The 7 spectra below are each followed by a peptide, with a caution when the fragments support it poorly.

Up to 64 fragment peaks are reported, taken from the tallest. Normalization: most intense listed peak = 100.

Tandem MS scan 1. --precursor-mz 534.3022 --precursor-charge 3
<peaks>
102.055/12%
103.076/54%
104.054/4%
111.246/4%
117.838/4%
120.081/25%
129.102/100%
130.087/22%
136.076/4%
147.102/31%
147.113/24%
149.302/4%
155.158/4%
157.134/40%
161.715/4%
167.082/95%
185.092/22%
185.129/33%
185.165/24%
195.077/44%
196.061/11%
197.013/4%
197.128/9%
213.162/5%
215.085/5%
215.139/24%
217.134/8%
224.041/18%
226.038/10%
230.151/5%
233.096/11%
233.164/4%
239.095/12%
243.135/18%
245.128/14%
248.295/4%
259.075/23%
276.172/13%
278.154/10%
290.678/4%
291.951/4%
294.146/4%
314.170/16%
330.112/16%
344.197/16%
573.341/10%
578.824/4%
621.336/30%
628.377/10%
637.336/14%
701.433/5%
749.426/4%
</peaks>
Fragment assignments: no ion series assigned
Potential peptides: no reliable match
Measured neutral mass: 1599.885 Da

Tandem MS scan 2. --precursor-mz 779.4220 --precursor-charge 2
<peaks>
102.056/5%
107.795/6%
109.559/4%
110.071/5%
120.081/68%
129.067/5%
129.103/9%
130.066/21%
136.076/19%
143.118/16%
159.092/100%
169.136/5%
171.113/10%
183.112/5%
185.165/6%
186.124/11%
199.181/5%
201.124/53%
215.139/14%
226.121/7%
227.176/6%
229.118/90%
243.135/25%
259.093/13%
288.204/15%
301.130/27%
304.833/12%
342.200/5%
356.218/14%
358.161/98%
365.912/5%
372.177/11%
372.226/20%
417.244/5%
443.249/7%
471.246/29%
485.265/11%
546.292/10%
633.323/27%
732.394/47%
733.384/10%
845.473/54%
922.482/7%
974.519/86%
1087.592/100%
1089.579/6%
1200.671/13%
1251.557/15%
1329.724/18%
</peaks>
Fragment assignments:
288.204 y2
417.244 y3
546.292 y4
633.323 y5
732.394 y6
845.473 y7
974.519 y8
1087.592 y9
1200.671 y10
1329.724 y11
229.118 b2
358.161 b3
471.246 b4
201.124 a2
443.249 a4
199.181 int IL-CO
215.139 int EI-CO
227.176 int IL
243.135 int EI
259.093 int EE
356.218 int EIL
372.177 int EEI
485.265 int EEIL
102.056 imm E
Potential peptides: {"VEEILEIVSEELR": "near certain, 99%"}
Matched intensity: 65%; Bond coverage: 10 of 12; Measured neutral mass: 1556.829 Da

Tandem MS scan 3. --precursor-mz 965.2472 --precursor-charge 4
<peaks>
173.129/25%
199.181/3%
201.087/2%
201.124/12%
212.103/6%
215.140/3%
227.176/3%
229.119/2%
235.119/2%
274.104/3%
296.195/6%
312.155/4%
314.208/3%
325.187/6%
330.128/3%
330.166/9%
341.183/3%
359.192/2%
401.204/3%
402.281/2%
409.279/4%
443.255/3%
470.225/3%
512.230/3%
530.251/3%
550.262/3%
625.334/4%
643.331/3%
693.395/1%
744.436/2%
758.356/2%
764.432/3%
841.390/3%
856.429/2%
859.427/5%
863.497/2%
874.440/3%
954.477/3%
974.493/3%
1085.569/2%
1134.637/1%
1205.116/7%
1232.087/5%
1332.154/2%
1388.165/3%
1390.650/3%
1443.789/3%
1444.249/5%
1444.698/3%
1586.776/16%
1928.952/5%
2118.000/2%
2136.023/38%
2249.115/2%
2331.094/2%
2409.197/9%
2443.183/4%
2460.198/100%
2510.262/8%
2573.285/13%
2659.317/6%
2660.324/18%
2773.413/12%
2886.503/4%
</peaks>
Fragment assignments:
402.281 y3
744.436 y6
974.493 y8
1390.650 y12
1586.776 y14
2136.023 y19
2249.115 y20
2460.198 y22
2573.285 y23
2660.324 y24
2773.413 y25
2886.503 y26
201.124 b2
330.166 b3
401.204 b4
530.251 b5
643.331 b6
758.356 b7
1085.569 b10
2118.000 y19-H2O
2443.183 y22-NH3
312.155 b3-H2O
512.230 b5-H2O
841.390 b8-H2O
954.477 b9-H2O
173.129 a2
199.181 int IL-CO
201.087 int EA
212.103 int PN
215.140 int TI
227.176 int IL
229.119 int VE
235.119 int PH
296.195 int VPV
314.208 int LLS
325.187 int IPN
330.128 int EAE
550.262 int PHESV
Potential peptides: {"TVEAELDTILLSIPNIPHESVPVGETEDDNVEVRK": "near certain, 99%"}
Matched intensity: 77%; Bond coverage: 18 of 34; Measured neutral mass: 3856.960 Da

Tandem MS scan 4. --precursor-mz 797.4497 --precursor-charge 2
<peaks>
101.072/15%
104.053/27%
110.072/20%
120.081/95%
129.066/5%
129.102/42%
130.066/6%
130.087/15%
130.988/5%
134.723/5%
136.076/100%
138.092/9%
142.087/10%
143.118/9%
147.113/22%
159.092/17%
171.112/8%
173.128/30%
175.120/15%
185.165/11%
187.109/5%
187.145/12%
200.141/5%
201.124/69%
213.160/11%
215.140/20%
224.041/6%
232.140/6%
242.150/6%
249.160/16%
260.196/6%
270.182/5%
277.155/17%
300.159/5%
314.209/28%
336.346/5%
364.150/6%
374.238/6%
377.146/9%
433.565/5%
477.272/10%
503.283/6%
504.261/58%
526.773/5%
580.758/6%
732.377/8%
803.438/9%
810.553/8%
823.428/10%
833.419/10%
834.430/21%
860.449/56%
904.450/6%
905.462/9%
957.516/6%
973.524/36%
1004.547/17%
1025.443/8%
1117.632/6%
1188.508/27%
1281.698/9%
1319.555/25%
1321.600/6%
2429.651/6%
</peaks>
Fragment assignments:
147.113 y1
1004.547 y10
1117.632 y11
201.124 b2
314.209 b3
477.272 b4
129.102 y1-H2O
130.087 y1-NH3
200.141 y2-H2O
173.128 a2
104.053 imm M
136.076 imm Y
Potential peptides: {"TVLYIAVSLDGMIAK": "very likely, 90%"}
Matched intensity: 34%; Bond coverage: 5 of 14; Measured neutral mass: 1592.885 Da

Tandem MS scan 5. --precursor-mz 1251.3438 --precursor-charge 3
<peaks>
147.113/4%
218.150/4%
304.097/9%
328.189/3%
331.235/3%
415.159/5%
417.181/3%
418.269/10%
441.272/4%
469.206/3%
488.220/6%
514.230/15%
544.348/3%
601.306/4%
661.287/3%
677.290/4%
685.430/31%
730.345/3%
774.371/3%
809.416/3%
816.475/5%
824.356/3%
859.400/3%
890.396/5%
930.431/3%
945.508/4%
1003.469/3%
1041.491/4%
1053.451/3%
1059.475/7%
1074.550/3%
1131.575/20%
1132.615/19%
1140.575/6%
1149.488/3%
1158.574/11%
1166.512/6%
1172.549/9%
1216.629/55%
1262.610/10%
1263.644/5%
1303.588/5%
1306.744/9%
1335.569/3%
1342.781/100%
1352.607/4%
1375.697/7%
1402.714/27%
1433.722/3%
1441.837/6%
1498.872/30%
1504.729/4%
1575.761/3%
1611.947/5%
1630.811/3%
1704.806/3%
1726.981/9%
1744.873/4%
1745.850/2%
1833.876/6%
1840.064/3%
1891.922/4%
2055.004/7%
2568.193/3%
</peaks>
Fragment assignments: no ion series assigned
Potential peptides: unidentified
Measured neutral mass: 3751.010 Da

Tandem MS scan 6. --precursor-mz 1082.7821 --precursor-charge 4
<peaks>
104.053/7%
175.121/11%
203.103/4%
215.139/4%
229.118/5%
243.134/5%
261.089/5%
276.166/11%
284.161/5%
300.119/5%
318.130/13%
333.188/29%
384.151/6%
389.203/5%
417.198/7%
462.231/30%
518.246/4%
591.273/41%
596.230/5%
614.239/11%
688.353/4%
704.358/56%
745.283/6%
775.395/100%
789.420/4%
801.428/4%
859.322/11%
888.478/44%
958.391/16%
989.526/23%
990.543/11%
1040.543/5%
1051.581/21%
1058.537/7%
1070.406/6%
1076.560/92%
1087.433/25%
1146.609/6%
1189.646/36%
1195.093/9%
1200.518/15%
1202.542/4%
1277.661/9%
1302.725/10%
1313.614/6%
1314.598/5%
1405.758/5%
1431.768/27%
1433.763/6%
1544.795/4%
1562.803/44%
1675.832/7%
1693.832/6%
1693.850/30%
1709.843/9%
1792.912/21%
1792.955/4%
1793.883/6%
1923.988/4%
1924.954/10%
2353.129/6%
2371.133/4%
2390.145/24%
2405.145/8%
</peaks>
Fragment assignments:
175.121 y1
276.166 y2
333.188 y3
462.231 y4
591.273 y5
704.358 y6
775.395 y7
888.478 y8
989.526 y9
1076.560 y10
1189.646 y11
1302.725 y12
1431.768 y13
203.103 b2
318.130 b3
417.198 b4
518.246 b5
688.353 b7
801.428 b8
1051.581 b10
1433.763 b14
1562.803 b15
1693.850 b16
1792.912 b17
2371.133 y22-H2O
300.119 b3-H2O
1544.795 b15-H2O
1675.832 b16-H2O
389.203 a4
215.139 int TI
229.118 int VE
243.134 int EL
261.089 int EM
384.151 int PGDN
614.239 int PGDNTE
104.053 imm M
Potential peptides: {"TTDVTGIIHLPEGVEMVM[Oxidation]PGDNTEMNVELISTIAIEEGTR": "toss-up, 50%", "TTDVTGIIHLPEGVEMVMPGDNTEM[Oxidation]NVELISTIAIEEGTR": "toss-up, 45%"}
Measured neutral mass: 4327.099 Da

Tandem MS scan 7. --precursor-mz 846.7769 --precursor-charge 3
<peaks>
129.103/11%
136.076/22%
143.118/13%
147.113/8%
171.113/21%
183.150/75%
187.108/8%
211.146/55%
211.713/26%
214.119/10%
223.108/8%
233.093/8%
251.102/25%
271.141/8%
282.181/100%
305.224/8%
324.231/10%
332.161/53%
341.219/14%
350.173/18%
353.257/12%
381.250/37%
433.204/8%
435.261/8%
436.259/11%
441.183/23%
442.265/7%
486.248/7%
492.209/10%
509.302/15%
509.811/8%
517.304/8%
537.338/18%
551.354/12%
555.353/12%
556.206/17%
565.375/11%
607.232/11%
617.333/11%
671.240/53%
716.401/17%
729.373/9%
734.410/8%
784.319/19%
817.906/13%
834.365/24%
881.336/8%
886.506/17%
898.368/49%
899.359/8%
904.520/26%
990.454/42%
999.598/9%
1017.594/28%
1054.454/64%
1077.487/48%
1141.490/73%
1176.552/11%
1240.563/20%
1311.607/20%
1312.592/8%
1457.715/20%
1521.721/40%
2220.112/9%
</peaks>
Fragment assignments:
147.113 y1
441.183 y3
556.206 y4
671.240 y5
784.319 y6
898.368 y7
1054.454 y9
1141.490 y10
1240.563 y11
1311.607 y12
1521.721 y14
817.906 y15²⁺
251.102 b2
350.173 b3
734.410 b7
904.520 b9
1017.594 b10
129.103 y1-H2O
834.365 y7-CH4SO
881.336 y7-NH3
990.454 y9-CH4SO
1077.487 y10-CH4SO
1176.552 y11-CH4SO
233.093 b2-H2O
332.161 b3-H2O
617.333 b6-H2O
716.401 b7-H2O
886.506 b9-H2O
999.598 b10-H2O
223.108 a2
143.118 int AV-CO
171.113 int AV
183.150 int LP-CO
187.108 int SV
211.146 int LP
214.119 int VN
271.141 int GVN
282.181 int PIA
324.231 int LLP
341.219 int AVGL
381.250 int GLLP
136.076 imm Y
Potential peptides: {"YSVLTAVGLLPIAVSGVNIDDM[Oxidation]M[Oxidation]K": "near certain, 99%"}
Matched intensity: 82%; Bond coverage: 15 of 23; Measured neutral mass: 2537.309 Da

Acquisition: The sample analysed here came from Bacillus subtilis subsp. subtilis str. 168. Peptides were produced with trypsin as the protease. Spectrometer: Q Exactive.